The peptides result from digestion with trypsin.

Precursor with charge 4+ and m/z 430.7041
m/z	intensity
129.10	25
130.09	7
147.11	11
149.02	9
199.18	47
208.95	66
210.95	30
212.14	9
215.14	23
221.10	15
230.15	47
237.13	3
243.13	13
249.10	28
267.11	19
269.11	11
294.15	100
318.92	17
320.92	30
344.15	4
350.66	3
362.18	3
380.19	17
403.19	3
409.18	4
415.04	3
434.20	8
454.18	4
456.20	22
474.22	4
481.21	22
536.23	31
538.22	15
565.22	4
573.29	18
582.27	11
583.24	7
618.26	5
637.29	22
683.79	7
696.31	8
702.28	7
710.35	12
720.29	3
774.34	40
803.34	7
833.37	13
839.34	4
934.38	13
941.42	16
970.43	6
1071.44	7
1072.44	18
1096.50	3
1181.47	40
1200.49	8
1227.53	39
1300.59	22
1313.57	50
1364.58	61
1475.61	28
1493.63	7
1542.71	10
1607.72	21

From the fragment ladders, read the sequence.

A precursor at m/z 430.7041 with charge 4+ means a neutral mass of 1718.787 Da.

Start at 19.018 (water plus a proton) and follow the y series from the C-terminus:
y1 147.11: +128.09 = K
y2 294.15: +147.04 = M(+15.99)
y3 409.18: +115.03 = D
y4 538.22: +129.04 = E
y5 637.29: +99.07 = V
y6 774.34: +137.05 = H
y? 1227.53: +453.19 = an unresolved gap
y? 1364.58: +137.05 = H
y? 1493.63: +129.05 = E
From the final y ion to the whole peptide (MH+): 226.16 = tentatively L/I + L/I

So far the sequence reads [226.16]EH[453.19]HVEDM[Oxidation]K, with masses in place of the unread parts.

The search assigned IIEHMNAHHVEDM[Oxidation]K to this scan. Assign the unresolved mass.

226.16 Da is II, whose residues add up to 226.168.
453.19 Da is MNAH, whose residues add up to 453.179.
Its calculated mass is 1718.787 Da, and the precursor gives 1718.787.

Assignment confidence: 99%
Interpreted peaks: 129.10: y1-18, 130.09: y1-17, 147.11: y1, 199.18: a2, 230.15: y2-64, 294.15: y2, 344.15: internal-VED, 362.18: internal-IEH-18, 380.19: internal-IEH, 409.18: y3, 454.18: internal-HMNA, 456.20: y7^2+, 474.22: y4-64, 481.21: internal-HVED, 538.22: y4, 573.29: y5-64, 637.29: y5, 710.35: y6-64, 774.34: y6, 1227.53: y10, 1300.59: y11-64, 1364.58: y11, 1475.61: y12-18, 1493.63: y12, 1542.71: y13-64